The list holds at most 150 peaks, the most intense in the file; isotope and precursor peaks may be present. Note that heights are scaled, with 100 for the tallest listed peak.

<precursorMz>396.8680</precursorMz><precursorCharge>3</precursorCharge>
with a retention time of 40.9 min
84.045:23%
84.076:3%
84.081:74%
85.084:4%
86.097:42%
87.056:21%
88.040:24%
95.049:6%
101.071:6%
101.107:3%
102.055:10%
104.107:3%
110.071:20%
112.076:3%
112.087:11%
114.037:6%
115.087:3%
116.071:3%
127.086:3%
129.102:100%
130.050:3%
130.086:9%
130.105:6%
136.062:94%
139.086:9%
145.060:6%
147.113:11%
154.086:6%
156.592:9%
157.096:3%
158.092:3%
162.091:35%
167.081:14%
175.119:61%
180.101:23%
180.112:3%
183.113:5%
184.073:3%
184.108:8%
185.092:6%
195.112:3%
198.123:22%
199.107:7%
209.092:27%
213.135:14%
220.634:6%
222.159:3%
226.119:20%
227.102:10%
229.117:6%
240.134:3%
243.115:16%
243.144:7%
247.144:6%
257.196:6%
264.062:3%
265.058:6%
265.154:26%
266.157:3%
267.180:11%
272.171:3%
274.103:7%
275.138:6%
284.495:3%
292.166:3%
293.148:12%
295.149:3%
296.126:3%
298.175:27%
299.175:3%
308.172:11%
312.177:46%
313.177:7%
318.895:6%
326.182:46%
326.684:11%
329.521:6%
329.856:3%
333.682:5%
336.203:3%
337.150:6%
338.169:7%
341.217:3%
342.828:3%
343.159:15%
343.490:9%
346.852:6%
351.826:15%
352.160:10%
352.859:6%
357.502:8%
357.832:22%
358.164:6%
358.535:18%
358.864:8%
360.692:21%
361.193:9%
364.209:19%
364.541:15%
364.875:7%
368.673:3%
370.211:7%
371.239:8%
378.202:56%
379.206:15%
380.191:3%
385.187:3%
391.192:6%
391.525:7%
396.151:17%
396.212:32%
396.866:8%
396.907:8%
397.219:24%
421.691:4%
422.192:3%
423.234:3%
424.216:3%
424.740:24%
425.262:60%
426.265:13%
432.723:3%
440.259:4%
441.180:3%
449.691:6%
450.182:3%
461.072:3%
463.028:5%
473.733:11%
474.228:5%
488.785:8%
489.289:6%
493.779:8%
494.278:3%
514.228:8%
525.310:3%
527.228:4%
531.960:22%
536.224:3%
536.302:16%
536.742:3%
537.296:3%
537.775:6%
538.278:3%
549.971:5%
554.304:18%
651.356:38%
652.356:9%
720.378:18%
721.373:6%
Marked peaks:
mz,ion
84.045,E-H2O immonium
84.081,K-NH3 immonium
85.084,K-NH3 immonium 13C
86.097,L/I immonium
87.056,a1
101.107,K immonium
102.055,E immonium
110.071,H immonium
112.087,R-NH3 immonium
156.592,y2++
157.096,y2++ 13C
158.092,y1-NH3
175.119,y1
213.135,y3++
220.634,b4-H3PO4++
226.119,b2-NH3
243.144,b2
295.149,y2-NH3
312.177,y2
313.177,y2 13C
326.182,y5++
326.684,y5++ 13C
333.682,b6-H3PO4++
360.692,y6-H3PO4++
361.193,y6-H3PO4++ 13C
364.209,parent-H3PO4+++
364.541,parent-H3PO4+++ 13C
364.875,parent-H3PO4+++ 13C2
371.239,b3
380.191,EIH internal
391.192,parent-NH3+++
391.525,parent-NH3+++ 13C
396.866,parent+++
424.740,y7-H3PO4++
425.262,y3
426.265,y3 13C
440.259,b4-H3PO4
473.733,y7++
488.785,y8-H3PO4++
489.289,y8-H3PO4++ 13C
537.775,y8++
538.278,y8++ 13C
554.304,y4
651.356,y5
652.356,y5 13C
720.378,y6-H3PO4
Top hit: NKKS(ph)PEIHR (confidence 99%)
Modified residues: phosphorylation on S4
Chemical formula: C47H82N17O17P
Calculated mass: 1187.5812 Da
Matched intensity: 41%
Cleavages seen: 8 of 8
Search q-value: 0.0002
From protein: Thyroid hormone receptor-associated protein 3 (THRAP3, A0A5F8ADF5)
Position in protein: 669-677
Organism: Macaca mulatta
Order not shown by the fragments: none

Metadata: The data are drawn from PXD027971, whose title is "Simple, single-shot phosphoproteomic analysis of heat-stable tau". Organisms in this study: Macaca mulatta and Rattus norvegicus. The study develops an antibody-free, single-shot LC-MS/MS method to profile phosphorylation across the whole heat-stable tau protein, first in young versus aged rat frontal cortex and then in rhesus macaque prefrontal cortex. Macaques of different ages, young (<18 years) and aged (>18 years), including an aged animal with known low tau phosphorylation, were analysed. Each sample was run as total lysate and after TiO2 phosphopeptide enrichment, using either DTT or TCEP reduction. Conditions of this sample: material: dorsolateral prefrontal cortex; time: 25.3 years of age; age group: aged; extract: heat-stable fraction, TiO2 phosphopeptide enrichment. Enzyme used for proteolysis: trypsin. The instrument was Q Exactive.